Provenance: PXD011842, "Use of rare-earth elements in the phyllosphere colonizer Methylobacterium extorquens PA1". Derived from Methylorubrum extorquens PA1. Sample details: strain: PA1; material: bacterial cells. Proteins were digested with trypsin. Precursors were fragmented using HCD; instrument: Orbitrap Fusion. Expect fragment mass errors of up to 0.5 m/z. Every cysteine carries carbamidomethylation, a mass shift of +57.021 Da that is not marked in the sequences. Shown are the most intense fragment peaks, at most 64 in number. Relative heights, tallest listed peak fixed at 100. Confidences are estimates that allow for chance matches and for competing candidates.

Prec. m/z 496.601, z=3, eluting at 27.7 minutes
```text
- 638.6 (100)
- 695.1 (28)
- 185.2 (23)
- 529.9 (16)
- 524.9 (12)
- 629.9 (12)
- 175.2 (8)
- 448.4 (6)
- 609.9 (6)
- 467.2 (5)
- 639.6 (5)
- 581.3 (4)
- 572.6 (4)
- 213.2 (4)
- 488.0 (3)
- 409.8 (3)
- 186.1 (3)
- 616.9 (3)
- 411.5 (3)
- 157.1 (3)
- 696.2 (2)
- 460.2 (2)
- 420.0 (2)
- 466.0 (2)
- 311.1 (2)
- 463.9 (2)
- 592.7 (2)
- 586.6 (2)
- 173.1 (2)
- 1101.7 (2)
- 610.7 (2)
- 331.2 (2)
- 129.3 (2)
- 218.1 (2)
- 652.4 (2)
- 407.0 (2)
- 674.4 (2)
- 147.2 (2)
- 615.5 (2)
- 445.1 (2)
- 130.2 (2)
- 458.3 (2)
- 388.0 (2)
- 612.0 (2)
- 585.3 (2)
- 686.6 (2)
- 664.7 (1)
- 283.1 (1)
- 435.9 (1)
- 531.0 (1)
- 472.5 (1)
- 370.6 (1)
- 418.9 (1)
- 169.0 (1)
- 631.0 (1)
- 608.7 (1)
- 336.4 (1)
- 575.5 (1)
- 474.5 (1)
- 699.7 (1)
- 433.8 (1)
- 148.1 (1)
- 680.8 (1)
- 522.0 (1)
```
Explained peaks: y1-H2O+ 157.1, y1+ 175.2, a2+ 185.2, b2+ 213.2, y8++ 448.4, y9++ 529.9, y10++ 609.9, y11++ 638.6, y12++ 695.1
Match: VLGCYGHVSALRR - 0.99
Share of listed intensity explained: 60%; Backbone bonds with an ion: 6 of 12; From protein: tRNA pseudouridine synthase B (truB, A0A2N9AQS3); Position in protein: 244-256; Taxon: Methylorubrum extorquens; Measured neutral mass: 1486.781 Da; Residues the ladder does not order: G6-R12